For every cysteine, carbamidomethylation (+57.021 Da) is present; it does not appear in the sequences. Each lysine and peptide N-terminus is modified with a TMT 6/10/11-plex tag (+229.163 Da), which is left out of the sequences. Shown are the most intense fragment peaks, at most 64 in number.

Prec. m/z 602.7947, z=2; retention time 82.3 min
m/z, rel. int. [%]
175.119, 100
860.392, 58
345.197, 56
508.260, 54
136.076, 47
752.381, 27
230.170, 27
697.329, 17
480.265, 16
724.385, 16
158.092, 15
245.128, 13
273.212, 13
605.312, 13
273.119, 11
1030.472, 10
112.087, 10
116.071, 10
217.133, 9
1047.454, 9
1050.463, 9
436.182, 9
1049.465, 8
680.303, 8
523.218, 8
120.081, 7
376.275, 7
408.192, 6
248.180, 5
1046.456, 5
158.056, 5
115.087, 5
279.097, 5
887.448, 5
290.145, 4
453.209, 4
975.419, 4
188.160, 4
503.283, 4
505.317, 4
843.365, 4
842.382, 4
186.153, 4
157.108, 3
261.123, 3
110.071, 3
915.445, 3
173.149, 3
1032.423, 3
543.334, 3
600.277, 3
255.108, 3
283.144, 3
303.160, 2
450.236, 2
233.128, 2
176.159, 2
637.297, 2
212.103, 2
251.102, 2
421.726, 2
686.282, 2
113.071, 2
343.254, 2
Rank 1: DYPFYDR
Probability correct: 99%
PTMs: only the fixed ones
Calculated monoisotopic mass: 1203.5763 Da
Precursor neutral mass: 1203.575 Da
Assigned peaks:
  112.087 imm(R-NH3)
  120.081 imm(F)
  136.076 imm(Y)
  157.108 y1-H2O
  158.092 y1-NH3
  175.119 y1
  217.133 int PF-CO
  230.170 cleaved tag
  233.128 int YP-CO
  245.128 int PF
  251.102 int YD-CO
  261.123 int YP
  273.119 y2-NH3
  279.097 int YD
  290.145 y2
  345.197 b1
  408.192 int YPF
  436.182 y3-NH3
  453.209 y3
  480.265 a2
  508.260 b2
  523.218 int PFYD
  600.277 y4
  605.312 b3
  680.303 y5-NH3
  697.329 y5
  724.385 a4
  752.381 b4
  842.382 y6-H2O
  843.365 y6-NH3
  860.392 y6
  887.448 a5
  915.445 b5
  1030.472 b6

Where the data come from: Biological source: Mus musculus. enzyme=trypsin. Setup: Q Exactive, HCD.